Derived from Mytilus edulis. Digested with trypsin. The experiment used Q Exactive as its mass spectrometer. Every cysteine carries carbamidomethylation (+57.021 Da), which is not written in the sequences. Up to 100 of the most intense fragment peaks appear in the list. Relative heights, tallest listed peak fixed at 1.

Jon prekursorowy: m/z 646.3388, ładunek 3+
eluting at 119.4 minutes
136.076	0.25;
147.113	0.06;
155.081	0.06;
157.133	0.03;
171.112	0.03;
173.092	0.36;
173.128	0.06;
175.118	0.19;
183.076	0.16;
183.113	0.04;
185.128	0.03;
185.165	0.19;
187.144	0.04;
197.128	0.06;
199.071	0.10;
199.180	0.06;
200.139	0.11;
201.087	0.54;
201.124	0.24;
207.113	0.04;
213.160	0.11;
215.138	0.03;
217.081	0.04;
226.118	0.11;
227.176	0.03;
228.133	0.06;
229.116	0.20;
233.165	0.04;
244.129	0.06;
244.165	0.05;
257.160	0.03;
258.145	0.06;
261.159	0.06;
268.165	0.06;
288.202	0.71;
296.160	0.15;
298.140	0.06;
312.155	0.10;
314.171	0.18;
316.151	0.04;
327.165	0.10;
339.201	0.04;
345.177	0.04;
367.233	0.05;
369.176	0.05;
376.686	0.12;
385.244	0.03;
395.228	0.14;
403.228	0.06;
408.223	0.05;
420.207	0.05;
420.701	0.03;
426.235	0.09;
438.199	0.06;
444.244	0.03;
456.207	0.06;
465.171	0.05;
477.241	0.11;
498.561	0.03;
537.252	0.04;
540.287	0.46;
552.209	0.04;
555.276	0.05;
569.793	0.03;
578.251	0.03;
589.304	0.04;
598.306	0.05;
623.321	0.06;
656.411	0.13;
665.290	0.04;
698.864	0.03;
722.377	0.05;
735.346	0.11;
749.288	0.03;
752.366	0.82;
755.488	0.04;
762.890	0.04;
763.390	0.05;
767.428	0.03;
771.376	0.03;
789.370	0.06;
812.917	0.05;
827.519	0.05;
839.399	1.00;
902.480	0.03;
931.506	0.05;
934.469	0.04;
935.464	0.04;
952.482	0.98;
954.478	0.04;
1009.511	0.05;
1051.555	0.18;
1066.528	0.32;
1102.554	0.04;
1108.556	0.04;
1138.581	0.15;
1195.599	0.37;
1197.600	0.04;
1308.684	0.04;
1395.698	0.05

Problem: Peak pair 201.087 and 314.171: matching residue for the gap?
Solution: For a gap of 113.084, the match is leucine or isoleucine (L/I), with residue mass 113.084.

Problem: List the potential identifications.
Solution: EALVESLGSVLSPDHDLR
P(correct): 99%
Competing matches: none found

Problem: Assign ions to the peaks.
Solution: 157.133 (AL-CO internal) | 171.112 (LG internal) | 173.092 (a2) | 173.128 (SL-CO internal) | 175.118 (y1) | 183.076 (b2-H2O) | 183.113 (SL-H2O internal) | 185.128 (AL internal) | 185.165 (LV-CO internal) | 199.071 (ES-H2O internal) | 201.087 (b2) | 201.124 (SL internal) | 213.160 (LV internal) | 217.081 (ES internal) | 226.118 (GSV-H2O internal) | 229.116 (VE internal) | 244.129 (GSV internal) | 258.145 (SLG internal) | 288.202 (y2) | 296.160 (b3-H2O) | 298.140 (VES-H2O internal) | 314.171 (b3) | 316.151 (VES internal) | 345.177 (SLGS internal) | 376.686 (y6²⁺) | 395.228 (b4-H2O) | 403.228 (y3) | 420.207 (y7²⁺) | 465.171 (PDHD internal) | 540.287 (y4) | 569.793 (y10²⁺) | 578.251 (PDHDL internal) | 589.304 (y11-H2O²⁺) | 598.306 (y11²⁺) | 735.346 (y6-NH3) | 752.366 (y6) | 762.890 (y14²⁺) | 763.390 (y14²⁺ iso1) | 839.399 (y7) | 934.469 (y8-H2O) | 935.464 (y8-NH3) | 952.482 (y8) | 1051.555 (y9) | 1138.581 (y10) | 1195.599 (y11) | 1308.684 (y12)

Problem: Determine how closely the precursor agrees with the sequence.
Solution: With a calculated m/z of 646.3373, the error comes to +2.3 ppm.

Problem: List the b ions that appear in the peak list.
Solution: b2 and b3.